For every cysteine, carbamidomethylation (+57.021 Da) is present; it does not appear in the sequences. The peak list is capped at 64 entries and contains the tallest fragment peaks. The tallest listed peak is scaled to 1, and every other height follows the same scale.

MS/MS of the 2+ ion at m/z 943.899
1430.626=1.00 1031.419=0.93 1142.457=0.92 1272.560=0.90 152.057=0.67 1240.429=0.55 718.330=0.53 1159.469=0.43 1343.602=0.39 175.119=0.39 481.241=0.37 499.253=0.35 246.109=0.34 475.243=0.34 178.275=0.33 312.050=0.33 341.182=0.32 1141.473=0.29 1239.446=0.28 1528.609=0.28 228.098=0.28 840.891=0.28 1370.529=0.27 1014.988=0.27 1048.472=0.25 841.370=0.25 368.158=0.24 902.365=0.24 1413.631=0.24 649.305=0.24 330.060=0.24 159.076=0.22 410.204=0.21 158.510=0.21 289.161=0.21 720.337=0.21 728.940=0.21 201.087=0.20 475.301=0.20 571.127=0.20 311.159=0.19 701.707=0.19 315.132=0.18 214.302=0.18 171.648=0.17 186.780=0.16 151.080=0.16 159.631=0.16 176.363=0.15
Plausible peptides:
  SASISALQES(+79.97)DNEWNR (99%)
Residues whose order the peaks leave open: S1-A2, S5-A6, L7-D11, N12-E13
Fragment assignments: 159.076 -> b2, 175.119 -> y1, 228.098 -> b3-H2O, 246.109 -> b3, 289.161 -> y2, 341.182 -> b4-H2O, 475.243 -> y3, 499.253 -> b6-H2O, 718.330 -> y5, 1031.419 -> y8-H3PO4, 1159.469 -> y9-H3PO4, 1239.446 -> y9-H2O, 1240.429 -> y9-NH3, 1272.560 -> y10-H3PO4, 1343.602 -> y11-H3PO4, 1370.529 -> y10, 1430.626 -> y12-H3PO4, 1528.609 -> y12

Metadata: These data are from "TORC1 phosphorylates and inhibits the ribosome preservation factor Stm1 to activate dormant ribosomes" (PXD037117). The study covers Saccharomyces cerevisiae and Homo sapiens. Conditions of this sample: extract: phosphopeptides (Fe(III)-IMAC enrichment). The data come from Orbitrap Fusion Lumos.